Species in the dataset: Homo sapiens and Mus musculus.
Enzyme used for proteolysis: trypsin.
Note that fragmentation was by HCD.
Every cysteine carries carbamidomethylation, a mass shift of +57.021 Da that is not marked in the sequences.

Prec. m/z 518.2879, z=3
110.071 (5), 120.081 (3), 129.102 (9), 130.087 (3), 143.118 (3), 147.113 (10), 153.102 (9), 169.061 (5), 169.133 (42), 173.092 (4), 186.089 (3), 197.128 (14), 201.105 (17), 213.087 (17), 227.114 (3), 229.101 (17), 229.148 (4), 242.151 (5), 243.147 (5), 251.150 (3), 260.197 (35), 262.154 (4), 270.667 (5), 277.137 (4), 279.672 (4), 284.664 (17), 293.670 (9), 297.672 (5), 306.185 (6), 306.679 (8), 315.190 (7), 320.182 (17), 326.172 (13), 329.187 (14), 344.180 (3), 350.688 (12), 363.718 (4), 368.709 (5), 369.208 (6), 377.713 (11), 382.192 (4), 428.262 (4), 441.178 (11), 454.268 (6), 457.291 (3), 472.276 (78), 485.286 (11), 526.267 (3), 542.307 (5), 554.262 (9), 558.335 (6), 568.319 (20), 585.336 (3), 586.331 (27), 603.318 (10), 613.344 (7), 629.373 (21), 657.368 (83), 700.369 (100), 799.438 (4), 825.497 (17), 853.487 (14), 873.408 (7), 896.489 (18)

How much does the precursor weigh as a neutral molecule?
In daltons, 1551.842, from (m/z − 1.00728) × 3.

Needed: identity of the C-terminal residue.
Lysine, K.

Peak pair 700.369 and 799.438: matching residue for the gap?
The gap is 99.069, which matches valine (V), residue mass 99.068.

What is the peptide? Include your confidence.
#1 SRLQTAPVPMPDLK [99%]

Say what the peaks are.
700.369 (y6+), 657.368 (b6+), 472.276 (y4+), 169.133 (int PV-CO), 260.197 (y2+), 586.331 (b5+), 629.373 (a6+), 568.319 (b5-H2O+), 896.489 (y8+), 320.182 (b6-H2O++), 213.087 (int PD), 229.101 (int PM), 825.497 (a8+), 201.105 (int PM-CO), 284.664 (b5-H2O++), 197.128 (int PV), 329.187 (b6++), 853.487 (b8+), 326.172 (int PDL), 350.688 (y6++), 441.178 (int PMPD), 377.713 (b7++), 485.286 (b4+), 603.318 (y5+), 147.113 (y1+), 293.670 (b5++), 129.102 (y1-H2O+), 554.262 (int PMPDL), 558.335 (a5+), 454.268 (y4-H2O+), 368.709 (b7-H2O++), 243.147 (b4++), 242.151 (int LQ), 799.438 (y7+), 173.092 (int TA), 227.114 (b2-NH3+), 130.087 (y1-NH3+), 457.291 (a4+)